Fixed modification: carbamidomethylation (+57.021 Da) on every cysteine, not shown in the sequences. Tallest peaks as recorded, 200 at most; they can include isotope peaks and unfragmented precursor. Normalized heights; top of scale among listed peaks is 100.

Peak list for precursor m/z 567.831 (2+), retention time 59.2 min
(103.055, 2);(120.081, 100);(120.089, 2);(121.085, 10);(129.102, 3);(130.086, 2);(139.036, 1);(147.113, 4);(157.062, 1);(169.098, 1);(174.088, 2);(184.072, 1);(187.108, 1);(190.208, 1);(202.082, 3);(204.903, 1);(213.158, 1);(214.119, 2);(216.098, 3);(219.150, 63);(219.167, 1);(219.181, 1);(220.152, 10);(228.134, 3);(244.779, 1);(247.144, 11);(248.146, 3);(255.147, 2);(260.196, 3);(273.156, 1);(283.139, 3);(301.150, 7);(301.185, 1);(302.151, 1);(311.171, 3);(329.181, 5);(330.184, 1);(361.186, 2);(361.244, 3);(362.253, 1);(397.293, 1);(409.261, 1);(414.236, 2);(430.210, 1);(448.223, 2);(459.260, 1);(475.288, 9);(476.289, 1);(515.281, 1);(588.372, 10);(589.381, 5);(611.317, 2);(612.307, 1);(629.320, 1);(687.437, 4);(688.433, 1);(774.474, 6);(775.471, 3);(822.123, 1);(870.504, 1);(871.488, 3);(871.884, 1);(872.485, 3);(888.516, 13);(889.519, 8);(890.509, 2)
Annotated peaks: 147.11 -> y1 | 260.20 -> y2 | 361.24 -> y3 | 475.29 -> y4 | 588.37 -> y5 | 687.44 -> y6 | 774.47 -> y7 | 888.52 -> y8 | 247.14 -> b2 | 361.19 -> b3 | 448.22 -> b4 | 129.10 -> y1-H2O | 130.09 -> y1-NH3 | 870.50 -> y8-H2O | 871.49 -> y8-NH3 | 430.21 -> b4-H2O | 219.15 -> a2 | 169.10 -> int. SV-H2O | 174.09 -> int. NS-CO | 184.07 -> int. NS-H2O | 187.11 -> int. SV | 202.08 -> int. NS | 213.16 -> int. VI | 214.12 -> int. VN | 216.10 -> int. NT | 228.13 -> int. IN | 283.14 -> int. VNS-H2O | 301.15 -> int. VNS | 311.17 -> int. INT-H2O | 329.18 -> int. INT | 414.24 -> int. NSVI | 120.08 -> imm(F) | 121.09 -> imm(F)+i | 220.15 -> a2+i | 248.15 -> b2+i | 302.15 -> int. VNS+i | 330.18 -> int. INT+i | 362.25 -> y3+i | 476.29 -> y4+i | 589.38 -> y5+i | 688.43 -> y6+i | 775.47 -> y7+i | 872.49 -> y8-NH3+i | 889.52 -> y8+i | 890.51 -> y8+2i
ID: FVNSVINTLK
Confidence in the match: 99%
Mods: none; Share of listed intensity explained: 93%; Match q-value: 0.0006; Neutral mass: 1133.647 Da

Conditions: Saliva pellets cleaned by differential centrifugation and 5 µm filtration, FFIEF fractionated into 8 pooled fractions, SDS/urea lysis, FASP trypsin digestion; EASY-nLC 1000 with Q Exactive Plus, 120 min gradient, positive mode, top-20 DDA. Protease used: trypsin. Spectra were acquired by HCD fragmentation; the instrument was Q Exactive Plus.